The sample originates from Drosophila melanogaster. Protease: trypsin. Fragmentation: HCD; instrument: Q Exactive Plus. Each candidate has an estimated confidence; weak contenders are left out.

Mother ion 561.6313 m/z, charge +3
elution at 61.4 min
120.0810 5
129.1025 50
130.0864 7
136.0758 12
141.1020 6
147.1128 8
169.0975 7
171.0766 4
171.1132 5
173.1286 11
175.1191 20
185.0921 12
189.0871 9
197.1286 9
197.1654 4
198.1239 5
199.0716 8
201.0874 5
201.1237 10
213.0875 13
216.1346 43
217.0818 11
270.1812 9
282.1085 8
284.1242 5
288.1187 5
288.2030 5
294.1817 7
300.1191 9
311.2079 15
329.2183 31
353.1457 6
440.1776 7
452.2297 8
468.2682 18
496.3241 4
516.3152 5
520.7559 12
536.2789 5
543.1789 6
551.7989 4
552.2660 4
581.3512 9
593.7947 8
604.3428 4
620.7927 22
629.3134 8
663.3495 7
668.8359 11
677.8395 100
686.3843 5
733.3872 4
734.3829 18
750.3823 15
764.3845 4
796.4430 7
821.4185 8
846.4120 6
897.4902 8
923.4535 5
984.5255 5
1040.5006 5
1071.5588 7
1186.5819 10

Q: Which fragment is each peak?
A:
141.10 int PA-CO
169.10 int PA
171.08 int ST-H2O
171.11 int LG
175.12 y1
189.09 int ST
198.12 b2-H2O
216.13 b2
284.12 int PAD
311.21 b3-H2O
329.22 b3
452.23 y13+++
468.27 y4
536.28 y10++
581.35 y5
593.79 y11++
629.31 y12++
668.84 y13-H2O++
677.84 y13++
734.38 y14++
796.44 y7
897.49 y8
984.53 y9
1071.56 y10
1186.58 y11

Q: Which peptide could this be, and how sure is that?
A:
1) SKIPADSSTSQLGHVR, 99%